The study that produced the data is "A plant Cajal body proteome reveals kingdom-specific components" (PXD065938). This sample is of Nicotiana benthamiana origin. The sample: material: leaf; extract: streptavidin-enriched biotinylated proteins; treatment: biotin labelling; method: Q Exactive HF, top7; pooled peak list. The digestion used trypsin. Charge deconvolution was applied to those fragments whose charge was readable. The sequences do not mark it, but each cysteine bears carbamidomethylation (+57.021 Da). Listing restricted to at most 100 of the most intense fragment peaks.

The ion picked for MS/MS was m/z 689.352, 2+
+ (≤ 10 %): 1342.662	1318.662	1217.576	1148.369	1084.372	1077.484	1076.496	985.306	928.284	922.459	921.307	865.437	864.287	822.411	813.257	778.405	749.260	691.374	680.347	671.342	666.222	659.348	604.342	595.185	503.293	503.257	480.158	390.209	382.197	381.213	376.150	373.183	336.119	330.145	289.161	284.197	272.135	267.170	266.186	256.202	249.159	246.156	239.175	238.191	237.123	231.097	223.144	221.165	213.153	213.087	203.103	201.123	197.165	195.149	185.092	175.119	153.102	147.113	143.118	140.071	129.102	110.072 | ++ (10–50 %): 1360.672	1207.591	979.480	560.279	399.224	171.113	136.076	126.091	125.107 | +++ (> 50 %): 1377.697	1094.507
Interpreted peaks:
143.12: a1
171.11: b1
175.12: y1
256.20: a2
266.19: b2-H2O
267.17: b2-NH3
272.14: y2-NH3
284.20: b2
289.16: y2
373.18: y3-NH3
381.21: b3-H2O
382.20: b3-NH3
390.21: y3
399.22: b3
503.29: y4
604.34: y5
680.35: precursor-H2O++
691.37: y6
778.41: y7
865.44: y8
922.46: y9
979.48: y10
1076.50: y11-H2O
1077.48: y11-NH3
1094.51: y11
1207.59: y12
1377.70: precursor
Candidate: (+42.01)-KLDGGSSSTLTNR
Estimated probability: 90%
Modified residues: acetylation on the N-terminus; Molecular formula: C55H96N18O23; Theoretical neutral mass: 1376.6896 Da; Matched intensity: 63%; Backbone bonds with an ion: 12 of 12; Precursor neutral mass: 1376.689 Da; Stretches of unproven order: none